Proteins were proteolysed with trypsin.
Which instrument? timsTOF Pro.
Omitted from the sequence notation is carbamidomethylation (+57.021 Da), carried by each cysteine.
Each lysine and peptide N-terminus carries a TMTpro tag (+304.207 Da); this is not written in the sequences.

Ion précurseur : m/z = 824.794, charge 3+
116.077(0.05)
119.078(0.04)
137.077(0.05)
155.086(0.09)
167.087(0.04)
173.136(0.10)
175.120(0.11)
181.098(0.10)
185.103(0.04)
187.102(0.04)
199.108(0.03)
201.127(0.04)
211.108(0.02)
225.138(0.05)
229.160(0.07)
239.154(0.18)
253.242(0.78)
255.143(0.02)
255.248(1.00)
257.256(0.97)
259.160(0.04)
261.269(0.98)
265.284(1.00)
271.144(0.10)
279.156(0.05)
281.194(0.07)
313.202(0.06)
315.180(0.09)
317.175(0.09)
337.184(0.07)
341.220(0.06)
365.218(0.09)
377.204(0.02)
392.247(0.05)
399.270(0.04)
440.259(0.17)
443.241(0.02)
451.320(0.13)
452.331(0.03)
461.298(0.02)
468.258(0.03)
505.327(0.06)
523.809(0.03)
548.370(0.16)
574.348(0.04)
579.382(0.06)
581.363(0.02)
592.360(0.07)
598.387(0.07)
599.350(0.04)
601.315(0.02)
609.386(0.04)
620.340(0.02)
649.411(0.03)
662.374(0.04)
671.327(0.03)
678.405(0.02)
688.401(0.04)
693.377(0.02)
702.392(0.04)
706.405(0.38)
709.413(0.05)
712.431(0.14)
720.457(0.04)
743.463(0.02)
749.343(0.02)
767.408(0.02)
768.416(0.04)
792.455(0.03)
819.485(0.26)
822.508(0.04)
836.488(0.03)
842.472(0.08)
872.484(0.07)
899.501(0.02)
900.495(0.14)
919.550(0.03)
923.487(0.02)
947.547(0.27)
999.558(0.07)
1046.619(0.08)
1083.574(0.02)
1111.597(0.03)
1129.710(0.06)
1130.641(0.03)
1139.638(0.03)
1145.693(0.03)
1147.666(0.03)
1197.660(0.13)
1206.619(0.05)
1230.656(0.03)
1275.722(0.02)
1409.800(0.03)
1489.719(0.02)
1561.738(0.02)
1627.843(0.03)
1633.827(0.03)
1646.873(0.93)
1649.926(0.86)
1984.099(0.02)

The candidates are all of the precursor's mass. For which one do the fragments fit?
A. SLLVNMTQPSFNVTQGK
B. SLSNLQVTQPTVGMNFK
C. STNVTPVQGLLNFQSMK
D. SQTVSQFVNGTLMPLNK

Result: B, SLSNLQVTQPTVGMNFK. Counting the matched b and y ions gives 3 for A, 15 for B, 3 for C and 2 for D.

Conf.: 99%
Assigned peaks:
  392.247 b1
  451.320 y1
  505.327 b2
  574.348 b3-H2O
  581.363 y2-NH3
  592.360 b3
  598.387 y2
  688.401 b4-H2O
  706.405 b4
  712.431 y3
  819.485 b5
  900.495 y5
  919.550 a6
  947.547 b6
  999.558 y6
  1046.619 b7
  1083.574 y7-NH3
  1130.641 b8-NH3
  1147.666 b8
  1197.660 y8
  1275.722 b9